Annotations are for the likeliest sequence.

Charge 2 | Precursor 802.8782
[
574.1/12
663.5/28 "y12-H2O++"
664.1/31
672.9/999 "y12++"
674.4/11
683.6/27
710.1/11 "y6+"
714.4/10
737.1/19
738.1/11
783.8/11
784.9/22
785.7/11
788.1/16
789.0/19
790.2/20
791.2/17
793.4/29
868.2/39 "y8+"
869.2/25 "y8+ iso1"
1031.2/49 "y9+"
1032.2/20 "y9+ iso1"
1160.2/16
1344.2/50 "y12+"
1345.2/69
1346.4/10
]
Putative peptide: FLPSEYGTDVDYAK, probability 0.85
Mods: none | Elemental formula: C74H105N15O25 | Calculated monoisotopic mass: 1603.7406 Da | Intensity explained: 77% | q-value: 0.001

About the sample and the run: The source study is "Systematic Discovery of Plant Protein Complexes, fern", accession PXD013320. Taxonomy: Ceratopteris richardii. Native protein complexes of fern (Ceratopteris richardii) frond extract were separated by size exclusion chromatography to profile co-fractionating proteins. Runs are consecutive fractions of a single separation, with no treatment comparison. Sample conditions: run type: fraction series; material: frond extract; extract: native extract, size exclusion chromatography. The peptides come from proteins digested with trypsin. Data acquired on Orbitrap Fusion. Expect fragment mass errors of up to 0.5 m/z.